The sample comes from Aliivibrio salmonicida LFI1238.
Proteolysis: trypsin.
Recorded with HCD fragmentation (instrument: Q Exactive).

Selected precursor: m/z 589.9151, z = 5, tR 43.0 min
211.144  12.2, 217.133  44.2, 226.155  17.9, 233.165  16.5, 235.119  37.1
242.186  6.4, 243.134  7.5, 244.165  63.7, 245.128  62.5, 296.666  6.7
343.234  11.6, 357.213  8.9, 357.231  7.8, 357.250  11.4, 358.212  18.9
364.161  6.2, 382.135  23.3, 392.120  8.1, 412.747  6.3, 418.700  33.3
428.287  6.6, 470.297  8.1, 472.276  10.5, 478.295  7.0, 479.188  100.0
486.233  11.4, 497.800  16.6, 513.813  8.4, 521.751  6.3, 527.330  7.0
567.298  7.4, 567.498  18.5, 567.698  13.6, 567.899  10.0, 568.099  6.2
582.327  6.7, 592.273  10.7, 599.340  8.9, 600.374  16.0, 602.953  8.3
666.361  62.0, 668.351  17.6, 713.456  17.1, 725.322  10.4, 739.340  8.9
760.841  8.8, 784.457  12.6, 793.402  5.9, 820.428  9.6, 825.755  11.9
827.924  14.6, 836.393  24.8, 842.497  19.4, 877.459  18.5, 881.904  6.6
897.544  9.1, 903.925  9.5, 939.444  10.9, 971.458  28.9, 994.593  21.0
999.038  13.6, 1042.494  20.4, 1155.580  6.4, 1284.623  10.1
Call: LPFIPHEDPRIWDSTDALELKEVPK
Probability: 0.99
Alternatives: none
PTMs: none
Elemental formula: C136H209N33O40
Precursor error: +1.9 ppm
Share of listed intensity explained: 49%
Taxon: Aliivibrio salmonicida
Identified fragments:
- 211.144: b(2)
- 226.155: y(2)-H2O
- 244.165: y(2)
- 343.234: y(3)
- 357.213: int(KEV)
- 357.231: y(6)++
- 358.212: b(3)
- 364.161: int(PHE)
- 382.135: int(HED)
- 412.747: y(7)-H2O++
- 470.297: int(LKEV)
- 472.276: y(4)
- 478.295: y(8)++
- 479.188: int(PHED)
- 513.813: y(9)++
- 567.298: y(24)^5
- 567.498: y(24)^5 isotope
- 567.698: y(24)^5 2nd isotope
- 567.899: y(24)^5 3rd isotope
- 600.374: y(5)
- 666.361: y(17)+++
- 668.351: int(PRIWD)
- 713.456: y(6)
- 793.402: y(20)+++
- 825.755: y(21)+++
- 842.497: y(7)
- 999.038: y(17)++
Another precursor seems to contribute: WPIDQLAPIK (2+), giving y(3) 357.250, y(4) 428.287, y(7) 784.457, y(8) 897.544, y(9) 994.593